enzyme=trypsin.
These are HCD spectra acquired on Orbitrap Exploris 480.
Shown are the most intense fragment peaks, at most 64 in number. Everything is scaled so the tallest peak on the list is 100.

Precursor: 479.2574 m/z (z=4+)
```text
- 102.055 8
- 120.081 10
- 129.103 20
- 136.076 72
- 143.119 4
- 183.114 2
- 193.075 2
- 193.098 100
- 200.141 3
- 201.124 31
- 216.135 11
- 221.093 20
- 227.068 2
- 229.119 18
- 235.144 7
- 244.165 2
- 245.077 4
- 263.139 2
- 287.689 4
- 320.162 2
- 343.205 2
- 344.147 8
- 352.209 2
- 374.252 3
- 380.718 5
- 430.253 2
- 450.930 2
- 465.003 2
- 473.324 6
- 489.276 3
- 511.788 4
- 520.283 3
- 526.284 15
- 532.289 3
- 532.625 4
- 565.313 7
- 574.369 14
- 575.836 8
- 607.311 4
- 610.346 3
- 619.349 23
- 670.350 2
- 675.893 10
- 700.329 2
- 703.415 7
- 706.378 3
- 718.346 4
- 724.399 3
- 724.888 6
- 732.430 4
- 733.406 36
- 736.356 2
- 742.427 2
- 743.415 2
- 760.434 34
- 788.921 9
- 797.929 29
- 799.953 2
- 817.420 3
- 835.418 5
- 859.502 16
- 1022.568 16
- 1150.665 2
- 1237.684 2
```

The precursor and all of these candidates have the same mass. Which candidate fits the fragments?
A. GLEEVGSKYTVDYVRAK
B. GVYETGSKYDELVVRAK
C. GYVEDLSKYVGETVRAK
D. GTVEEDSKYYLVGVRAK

Answer: C
A count of matched b and y ions gives 3 for A, 7 for B, 26 for C and 2 for D.

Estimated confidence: 99%
Ion assignments: E immonium at 102.055 | y1-18 at 129.103 | Y immonium at 136.076 | a2 at 193.098 | y2-18 at 200.141 | y2-17 at 201.124 | internal SK at 216.135 | b2 at 221.093 | internal ED-18 at 227.068 | internal VE at 229.119 | y6(3+) at 235.144 | internal ED at 245.077 | internal YV at 263.139 | y5(2+) at 287.689 | b3 at 320.162 | y6-18(2+) at 343.205 | internal VED at 344.147 | y6(2+) at 352.209 | y3 at 374.252 | y7(2+) at 380.718 | y8(2+) at 430.253 | y12(3+) at 450.930 | y16(4+) at 465.003 | y4 at 473.324 | y13(3+) at 489.276 | y9(2+) at 511.788 | y14(3+) at 532.289 | y14(3+) 13C at 532.625 | y15(3+) at 565.313 | y5 at 574.369 | y10(2+) at 575.836 | y11-18(2+) at 610.346 | y11(2+) at 619.349 | y12(2+) at 675.893 | y6 at 703.415 | y13-18(2+) at 724.399 | y13-17(2+) at 724.888 | y13(2+) at 733.406 | y7-18 at 742.427 | y7-17 at 743.415 | y7 at 760.434 | y14-18(2+) at 788.921 | y14(2+) at 797.929 | y8 at 859.502 | y9 at 1022.568 | y10 at 1150.665 | y11 at 1237.684